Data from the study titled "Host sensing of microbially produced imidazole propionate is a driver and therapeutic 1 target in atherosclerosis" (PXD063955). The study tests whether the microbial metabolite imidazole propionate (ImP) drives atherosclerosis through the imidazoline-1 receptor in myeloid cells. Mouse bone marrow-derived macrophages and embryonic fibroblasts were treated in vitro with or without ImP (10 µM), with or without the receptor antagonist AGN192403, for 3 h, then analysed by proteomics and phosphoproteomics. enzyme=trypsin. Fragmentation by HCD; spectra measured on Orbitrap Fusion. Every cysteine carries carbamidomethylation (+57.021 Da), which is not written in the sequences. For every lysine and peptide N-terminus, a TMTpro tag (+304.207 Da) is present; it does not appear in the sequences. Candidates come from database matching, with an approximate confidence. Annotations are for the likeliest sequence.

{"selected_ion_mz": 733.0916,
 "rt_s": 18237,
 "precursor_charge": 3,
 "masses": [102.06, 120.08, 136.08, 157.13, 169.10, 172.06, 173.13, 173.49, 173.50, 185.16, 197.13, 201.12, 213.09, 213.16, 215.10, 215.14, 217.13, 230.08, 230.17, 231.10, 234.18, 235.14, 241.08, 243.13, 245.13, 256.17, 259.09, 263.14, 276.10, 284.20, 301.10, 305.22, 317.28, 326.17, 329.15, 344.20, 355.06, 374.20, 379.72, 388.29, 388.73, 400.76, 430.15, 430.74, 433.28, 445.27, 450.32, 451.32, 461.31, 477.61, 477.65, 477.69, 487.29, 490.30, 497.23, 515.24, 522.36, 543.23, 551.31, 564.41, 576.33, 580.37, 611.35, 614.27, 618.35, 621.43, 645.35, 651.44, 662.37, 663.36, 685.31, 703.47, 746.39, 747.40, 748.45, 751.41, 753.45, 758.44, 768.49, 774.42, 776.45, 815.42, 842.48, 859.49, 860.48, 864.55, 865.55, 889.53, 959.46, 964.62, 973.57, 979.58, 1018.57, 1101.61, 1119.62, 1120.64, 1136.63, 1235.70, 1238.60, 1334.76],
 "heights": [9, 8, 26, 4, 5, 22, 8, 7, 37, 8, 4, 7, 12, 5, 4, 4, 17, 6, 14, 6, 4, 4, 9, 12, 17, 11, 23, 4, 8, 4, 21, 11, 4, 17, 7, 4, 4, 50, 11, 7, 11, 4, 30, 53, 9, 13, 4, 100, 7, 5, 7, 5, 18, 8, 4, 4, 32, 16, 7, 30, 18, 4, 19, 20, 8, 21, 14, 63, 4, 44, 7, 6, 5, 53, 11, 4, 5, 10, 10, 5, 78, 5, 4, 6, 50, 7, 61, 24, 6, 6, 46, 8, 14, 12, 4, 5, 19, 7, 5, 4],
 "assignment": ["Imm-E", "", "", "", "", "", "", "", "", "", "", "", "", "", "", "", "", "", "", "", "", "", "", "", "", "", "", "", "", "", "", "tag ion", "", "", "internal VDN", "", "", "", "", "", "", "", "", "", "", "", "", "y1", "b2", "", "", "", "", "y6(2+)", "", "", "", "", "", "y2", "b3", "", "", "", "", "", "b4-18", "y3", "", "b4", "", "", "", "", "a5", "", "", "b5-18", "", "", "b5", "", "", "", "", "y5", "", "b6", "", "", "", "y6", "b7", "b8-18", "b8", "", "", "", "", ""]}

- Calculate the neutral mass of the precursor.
  The expression (m/z − 1.00728) × 3 evaluates to 2196.253 Da.

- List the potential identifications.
  GVDSILETVDNVSLK
Estimated confidence: high

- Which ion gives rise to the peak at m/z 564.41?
  The peak at m/z 564.41 is y2: the last 2 residues (LK), charge 1+.

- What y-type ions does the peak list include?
  y1, y2, y3, y5 and y6.

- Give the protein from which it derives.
  Coiled-coil domain-containing protein R3HCC1L (R3hcc1l, Q8BJM3), residues 299 to 313.

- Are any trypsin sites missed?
  No missed sites.